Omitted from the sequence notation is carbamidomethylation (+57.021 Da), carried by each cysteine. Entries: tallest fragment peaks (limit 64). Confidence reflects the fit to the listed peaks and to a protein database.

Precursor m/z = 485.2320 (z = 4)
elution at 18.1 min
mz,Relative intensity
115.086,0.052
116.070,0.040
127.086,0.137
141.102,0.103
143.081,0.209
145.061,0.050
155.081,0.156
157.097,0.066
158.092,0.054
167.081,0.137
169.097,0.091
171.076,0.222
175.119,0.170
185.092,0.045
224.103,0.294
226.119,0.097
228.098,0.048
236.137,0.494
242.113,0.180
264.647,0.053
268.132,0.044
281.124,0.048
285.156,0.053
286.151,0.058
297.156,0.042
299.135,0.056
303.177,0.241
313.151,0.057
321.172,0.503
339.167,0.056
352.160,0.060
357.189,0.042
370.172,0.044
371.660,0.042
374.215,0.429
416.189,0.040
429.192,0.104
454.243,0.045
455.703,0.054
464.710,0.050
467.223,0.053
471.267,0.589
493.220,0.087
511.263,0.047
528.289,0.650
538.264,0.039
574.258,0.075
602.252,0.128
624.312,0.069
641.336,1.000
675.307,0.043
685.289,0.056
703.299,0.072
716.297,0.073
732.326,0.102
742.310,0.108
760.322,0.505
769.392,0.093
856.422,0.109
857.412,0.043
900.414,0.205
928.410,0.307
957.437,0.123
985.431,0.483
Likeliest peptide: SGDRGETGPAGPSGAP[Oxidation]GPAGAR
Conf.: high
Lower-ranked matches: none
Molecular formula: C77H124N28O31 | Calculated monoisotopic mass: 1936.8987 Da | Bond coverage: 16 of 21 | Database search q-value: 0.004 | Source protein: Collagen alpha-1(III) chain (Col3a1, P08121) | Position in protein: 1060-1081 | Precursor neutral mass: 1936.899 Da
Ions assigned: 175.12 (y1), 303.18 (y3), 374.22 (y4), 471.27 (y5), 236.14 (y5++), 528.29 (y6), 264.65 (y6++), 641.34 (y7), 321.17 (y7++), 769.39 (y9), 856.42 (y10), 145.06 (b2), 416.19 (b4), 602.25 (b6), 703.30 (b7), 760.32 (b8), 429.19 (b9++), 928.41 (b10), 464.71 (b10++), 985.43 (b11), 493.22 (b11++), 158.09 (y1-NH3), 286.15 (y3-NH3), 357.19 (y4-NH3), 454.24 (y5-NH3), 511.26 (y6-NH3), 624.31 (y7-NH3), 685.29 (b7-H2O), 742.31 (b8-H2O), 371.66 (b8-H2O++), 455.70 (b10-H2O++), 574.26 (a6), 675.31 (a7), 732.33 (a8), 900.41 (a10), 957.44 (a11), 127.09 (internal-GP-CO), 141.10 (internal-PA-CO), 143.08 (internal-P[Oxidation]G-CO), 155.08 (internal-GP), 157.10 (internal-PS-CO), 167.08 (internal-PS-H2O), 169.10 (internal-PA), 171.08 (internal-P[Oxidation]G), 185.09 (internal-PS), 224.10 (internal-GPS-H2O), 226.12 (internal-GPA), 242.11 (internal-GPS), 297.16 (internal-PAGA), 299.14 (internal-GPSG), 313.15 (internal-AGPS), 339.17 (internal-AP[Oxidation]GP), 467.22 (internal-PAGPSG)

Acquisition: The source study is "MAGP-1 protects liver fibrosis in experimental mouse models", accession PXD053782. Species of origin: Mus musculus. Conditions of this sample: material: liver extracellular matrix scaffold; genotype: wild type (Mfap2+/+ littermate); treatment: carbon tetrachloride (CCl4) injection; time: 8 weeks of CCl4; extract: decellularized insoluble matrix, in-solution digest. Proteolysis was carried out with trypsin. Fragment spectra were generated by HCD and measured on LTQ Orbitrap Elite.